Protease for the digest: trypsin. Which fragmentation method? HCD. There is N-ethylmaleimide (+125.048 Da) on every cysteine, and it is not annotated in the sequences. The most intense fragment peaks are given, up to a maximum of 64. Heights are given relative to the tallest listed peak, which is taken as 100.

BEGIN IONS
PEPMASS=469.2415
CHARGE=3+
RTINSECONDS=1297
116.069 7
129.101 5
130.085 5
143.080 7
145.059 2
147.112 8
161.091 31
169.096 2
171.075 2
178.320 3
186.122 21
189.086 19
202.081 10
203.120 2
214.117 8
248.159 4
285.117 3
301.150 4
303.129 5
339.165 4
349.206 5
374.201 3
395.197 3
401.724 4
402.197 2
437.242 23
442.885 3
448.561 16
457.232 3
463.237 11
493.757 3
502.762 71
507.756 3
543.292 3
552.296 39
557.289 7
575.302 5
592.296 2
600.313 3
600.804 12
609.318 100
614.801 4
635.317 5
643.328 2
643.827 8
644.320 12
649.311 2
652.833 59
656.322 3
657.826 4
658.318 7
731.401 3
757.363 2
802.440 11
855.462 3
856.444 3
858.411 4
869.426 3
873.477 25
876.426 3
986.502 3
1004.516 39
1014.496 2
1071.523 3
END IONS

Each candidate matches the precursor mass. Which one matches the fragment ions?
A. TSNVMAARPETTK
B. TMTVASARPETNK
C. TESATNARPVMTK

Final answer: A, TSNVMAARPETTK.

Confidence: 99%
Marked peaks:
m/z 609.32: y11^2
m/z 502.76: y9^2
m/z 652.83: y12^2
m/z 552.30: y10^2
m/z 1004.52: y9
m/z 161.09: a2
m/z 873.48: y8
m/z 437.24: y8^2
m/z 186.12: internal-NV-CO
m/z 189.09: b2
m/z 644.32: y12-NH3^2
m/z 600.80: y11-NH3^2
m/z 463.24: parent-H2O^3
m/z 802.44: y7
m/z 202.08: internal-SN
m/z 643.83: y12-H2O^2
m/z 214.12: internal-NV
m/z 147.11: y1
m/z 143.08: internal-AA
m/z 557.29: y5-H2O
m/z 116.07: y2-NH3^2
m/z 129.10: y1-H2O
m/z 575.30: y5
m/z 130.09: y1-NH3
m/z 303.13: b3
m/z 349.21: y3
m/z 301.15: internal-SNV
m/z 248.16: y2
m/z 401.72: y7^2
m/z 493.76: y9-H2O^2
m/z 731.40: y6
m/z 285.12: b3-H2O
m/z 856.44: y8-NH3
m/z 374.20: a4
m/z 855.46: y8-H2O
m/z 600.31: y11-H2O^2
m/z 986.50: y9-H2O
m/z 543.29: y10-H2O^2
m/z 171.08: b2-H2O
m/z 402.20: b4